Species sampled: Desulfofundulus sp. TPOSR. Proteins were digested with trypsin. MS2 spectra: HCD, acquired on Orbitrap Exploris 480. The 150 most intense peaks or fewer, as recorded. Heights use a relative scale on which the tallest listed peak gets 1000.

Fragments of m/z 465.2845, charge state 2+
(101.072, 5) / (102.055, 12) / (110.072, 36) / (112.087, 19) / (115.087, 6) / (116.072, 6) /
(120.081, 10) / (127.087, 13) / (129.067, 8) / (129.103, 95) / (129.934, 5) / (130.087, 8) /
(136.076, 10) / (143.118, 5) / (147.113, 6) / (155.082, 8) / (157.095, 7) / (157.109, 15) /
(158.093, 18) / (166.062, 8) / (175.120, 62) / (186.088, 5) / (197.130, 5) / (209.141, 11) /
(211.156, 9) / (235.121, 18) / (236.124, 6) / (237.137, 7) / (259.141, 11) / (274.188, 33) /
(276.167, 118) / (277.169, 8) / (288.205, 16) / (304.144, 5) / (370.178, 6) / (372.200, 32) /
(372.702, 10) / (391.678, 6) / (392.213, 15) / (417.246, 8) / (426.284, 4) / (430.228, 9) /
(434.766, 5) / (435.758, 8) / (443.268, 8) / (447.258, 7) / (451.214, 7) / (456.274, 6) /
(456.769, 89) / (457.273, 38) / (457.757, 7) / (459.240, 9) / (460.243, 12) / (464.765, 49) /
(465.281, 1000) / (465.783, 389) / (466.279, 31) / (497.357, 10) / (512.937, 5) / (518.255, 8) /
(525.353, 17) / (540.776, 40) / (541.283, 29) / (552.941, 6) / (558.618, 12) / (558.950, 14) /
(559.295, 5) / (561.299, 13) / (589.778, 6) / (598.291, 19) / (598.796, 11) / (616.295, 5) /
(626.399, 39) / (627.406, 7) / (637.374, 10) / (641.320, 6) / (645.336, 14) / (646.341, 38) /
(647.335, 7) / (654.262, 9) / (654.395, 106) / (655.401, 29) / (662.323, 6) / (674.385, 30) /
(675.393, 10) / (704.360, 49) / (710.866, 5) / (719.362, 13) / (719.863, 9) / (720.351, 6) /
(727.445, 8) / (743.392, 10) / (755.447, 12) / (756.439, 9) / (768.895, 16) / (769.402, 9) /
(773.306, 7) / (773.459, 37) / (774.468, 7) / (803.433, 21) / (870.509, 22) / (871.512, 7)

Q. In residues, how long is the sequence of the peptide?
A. Peptide length = 8 residues.

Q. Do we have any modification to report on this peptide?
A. No, nothing to report.

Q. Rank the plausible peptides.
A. RVIGVETR 99%

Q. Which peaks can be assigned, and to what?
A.
m/z 175.120: y1
m/z 276.167: y2
m/z 561.299: y5
m/z 674.385: y6
m/z 773.459: y7
m/z 426.284: b4
m/z 525.353: b5
m/z 654.395: b6
m/z 755.447: b7
m/z 157.109: y1-18
m/z 158.093: y1-17
m/z 259.141: y2-17
m/z 637.374: b6-17
m/z 497.357: a5
m/z 626.399: a6
m/z 727.445: a7
m/z 456.274: prec-18^2
m/z 456.769: prec-17^2
m/z 465.281: prec^2
m/z 102.055: imm. E
m/z 112.087: imm. R-17
m/z 277.169: y2 iso1
m/z 457.273: prec-17^2 iso1
m/z 465.783: prec^2 iso1
m/z 627.406: a6 iso1
m/z 655.401: b6 iso1
m/z 675.393: y6 iso1
m/z 774.468: y7 iso1